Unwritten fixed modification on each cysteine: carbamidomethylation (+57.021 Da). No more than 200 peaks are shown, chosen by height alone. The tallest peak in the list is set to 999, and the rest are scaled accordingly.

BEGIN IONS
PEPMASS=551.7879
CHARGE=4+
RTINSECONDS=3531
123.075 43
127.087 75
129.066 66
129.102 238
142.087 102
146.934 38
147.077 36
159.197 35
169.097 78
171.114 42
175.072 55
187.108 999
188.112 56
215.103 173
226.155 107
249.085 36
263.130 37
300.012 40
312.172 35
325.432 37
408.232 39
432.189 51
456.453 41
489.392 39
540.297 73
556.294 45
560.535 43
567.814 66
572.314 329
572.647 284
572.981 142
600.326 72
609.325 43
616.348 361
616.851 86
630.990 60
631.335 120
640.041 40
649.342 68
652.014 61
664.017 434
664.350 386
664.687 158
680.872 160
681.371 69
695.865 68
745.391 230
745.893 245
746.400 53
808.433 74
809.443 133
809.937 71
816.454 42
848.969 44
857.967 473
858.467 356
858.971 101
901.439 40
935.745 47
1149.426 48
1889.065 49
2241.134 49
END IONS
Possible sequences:
1. DVSSTPKEEPSTLFQRQRV	good, 90%
Modified residues: none
Molecular formula: C94H154N28O33
Calculated monoisotopic mass: 2203.1233 Da
Error: -0.4 ppm
Share of listed intensity explained: 72%
Bonds covered: 6 of 18
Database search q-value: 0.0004
Measured neutral mass: 2203.122 Da
Ion assignments:
* 147.077 = int(SS-CO)
* 175.072 = int(SS)
* 187.108 = a2
* 188.112 = a2+i
* 215.103 = b2
* 226.155 = int(PK)
* 572.314 = y14^3
* 572.647 = y14^3+i
* 572.981 = y14^3+2i
* 616.348 = y10^2
* 616.851 = y10^2+i
* 664.017 = y17^3
* 664.350 = y17^3+i
* 664.687 = y17^3+2i
* 680.872 = y11^2
* 681.371 = y11^2+i
* 745.391 = y12^2
* 745.893 = y12^2+i
* 746.400 = y12^2+2i
* 809.443 = y13^2
* 809.937 = y13^2+i
* 816.454 = y6-NH3
* 848.969 = y14-H2O^2
* 857.967 = y14^2
* 858.467 = y14^2+i
* 858.971 = y14^2+2i

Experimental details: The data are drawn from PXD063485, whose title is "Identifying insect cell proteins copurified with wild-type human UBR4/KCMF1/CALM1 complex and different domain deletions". Organism: Trichoplusia ni. The sample: strain: High Five cells; material: purified recombinant human UBR4/KCMF1/CALM1 complex with copurified insect proteins; extract: HisTrap affinity and size-exclusion purification. The digesting enzyme was Asp-N. The instrument in this experiment was Orbitrap Exploris 480; ions were fragmented by HCD.